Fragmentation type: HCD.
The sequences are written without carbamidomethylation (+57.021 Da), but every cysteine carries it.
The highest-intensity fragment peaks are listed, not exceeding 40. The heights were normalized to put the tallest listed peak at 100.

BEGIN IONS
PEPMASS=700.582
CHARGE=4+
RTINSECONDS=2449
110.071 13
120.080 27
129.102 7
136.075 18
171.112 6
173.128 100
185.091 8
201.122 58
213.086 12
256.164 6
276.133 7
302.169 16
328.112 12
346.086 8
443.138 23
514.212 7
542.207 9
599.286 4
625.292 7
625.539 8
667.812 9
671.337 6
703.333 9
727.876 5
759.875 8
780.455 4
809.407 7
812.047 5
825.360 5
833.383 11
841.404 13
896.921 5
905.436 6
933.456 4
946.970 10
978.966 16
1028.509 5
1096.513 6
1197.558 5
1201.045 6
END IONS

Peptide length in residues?
Length: 24 residues.

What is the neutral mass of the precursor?
2798.299 Da, calculated as (m/z − 1.00728) × 4.

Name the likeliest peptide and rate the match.
SLTPDDDVFQYLAHTYASRNPNM[+15.9949]K
Est. probability: 0.99

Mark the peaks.
110.071: imm H
120.080: imm F
129.102: y1-H2O
136.075: imm Y
173.128: a2
185.091: int PD-CO
201.122: b2
213.086: int PD
276.133: int FQ
302.169: b3
328.112: int PDD
346.086: int DDD
443.138: int PDDD
542.207: int PDDDV
599.286: y10++
625.292: y21++++
625.539: y21++++ iso1
667.812: y11++
671.337: y12-CH4SO++
703.333: y12++
727.876: y13-CH4SO++
759.875: y13++
809.407: y14-CH4SO++
825.360: b8-H2O
833.383: y21+++
841.404: y14++
896.921: y15-NH3++
905.436: y15++
933.456: y8
946.970: y16-CH4SO++
978.966: y16++
1028.509: y17++
1096.513: y9
1197.558: y10
1201.045: y20++